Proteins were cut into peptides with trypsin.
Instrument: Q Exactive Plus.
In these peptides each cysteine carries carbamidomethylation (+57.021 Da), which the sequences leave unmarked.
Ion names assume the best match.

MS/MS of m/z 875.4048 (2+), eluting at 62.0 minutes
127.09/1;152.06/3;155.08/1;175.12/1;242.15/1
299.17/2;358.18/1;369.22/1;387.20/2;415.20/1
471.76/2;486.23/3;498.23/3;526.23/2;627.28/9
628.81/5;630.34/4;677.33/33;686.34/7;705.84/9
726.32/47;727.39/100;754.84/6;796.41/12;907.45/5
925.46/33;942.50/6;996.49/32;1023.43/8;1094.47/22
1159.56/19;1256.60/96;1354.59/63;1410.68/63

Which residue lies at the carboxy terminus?
Arginine, symbol R.

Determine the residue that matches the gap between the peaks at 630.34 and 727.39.
Gap of 97.05 observed, consistent with residue mass 97.05 for proline (P).

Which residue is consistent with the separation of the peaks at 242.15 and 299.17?
Here the gap is 57.02, a match for glycine (G) with its residue mass of 57.02.

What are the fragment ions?
GP-CO internal 127.09
GP internal 155.08
y(1) 175.12
b(2) 242.15
b(3) 299.17
PPY internal 358.18
GPPY internal 415.20
y(11)-H3PO4++ 628.81
y(5) 630.34
y(12)-H3PO4++ 677.33
y(13)-H3PO4++ 705.84
y(12)++ 726.32
y(6) 727.39
y(13)++ 754.84
y(7)-H3PO4 796.41
y(9)-H3PO4 996.49
y(9) 1094.47
y(10)-H3PO4 1159.56
y(11)-H3PO4 1256.60
y(11) 1354.59
y(13)-H3PO4 1410.68

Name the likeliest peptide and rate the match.
LQGPPYAES(+79.97)PPCVVR
Confidence in the match: 99%

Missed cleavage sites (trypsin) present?
No site was missed.

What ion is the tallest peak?
m/z 727.39 is y(6): the last 6 residues (PPCVVR), charge 1+.

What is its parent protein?
IgE-binding protein (Iap, P03975), residues 170 to 184 (not unique: other genes encoding it, 2).

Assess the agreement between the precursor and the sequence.
From the calculated m/z, 875.4051, an error of -0.4 ppm follows.